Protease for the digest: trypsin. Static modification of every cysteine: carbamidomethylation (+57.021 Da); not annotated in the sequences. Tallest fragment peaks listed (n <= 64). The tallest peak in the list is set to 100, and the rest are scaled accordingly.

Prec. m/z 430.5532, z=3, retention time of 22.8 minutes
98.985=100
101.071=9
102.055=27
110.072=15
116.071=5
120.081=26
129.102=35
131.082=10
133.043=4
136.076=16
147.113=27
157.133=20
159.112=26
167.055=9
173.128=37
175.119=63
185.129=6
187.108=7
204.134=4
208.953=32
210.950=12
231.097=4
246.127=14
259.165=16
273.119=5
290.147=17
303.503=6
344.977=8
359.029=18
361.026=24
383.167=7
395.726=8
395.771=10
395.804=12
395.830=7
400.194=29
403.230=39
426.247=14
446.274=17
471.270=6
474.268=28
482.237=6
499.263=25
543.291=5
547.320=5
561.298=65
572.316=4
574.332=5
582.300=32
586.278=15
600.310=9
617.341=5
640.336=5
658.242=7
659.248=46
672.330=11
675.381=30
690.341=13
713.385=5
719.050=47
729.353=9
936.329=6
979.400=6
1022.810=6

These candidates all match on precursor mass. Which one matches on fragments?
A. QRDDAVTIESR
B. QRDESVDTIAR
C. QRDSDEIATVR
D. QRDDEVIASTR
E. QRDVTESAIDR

Answer E: QRDVTESAIDR. b and y ions matched: 2 for A, 2 for B, 3 for C, 3 for D and 10 for E.

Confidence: 99%
Marked peaks:
101.071 → a1
102.055 → imm(E)
175.119 → y1
273.119 → y2-NH3
290.147 → y2
383.167 → b3-NH3
400.194 → b3
403.230 → y3
471.270 → a4
474.268 → y4
482.237 → b4-NH3
499.263 → b4
543.291 → y5-H2O
561.298 → y5
572.316 → a5
582.300 → b5-H2O
600.310 → b5
672.330 → y6-H2O
690.341 → y6
729.353 → b6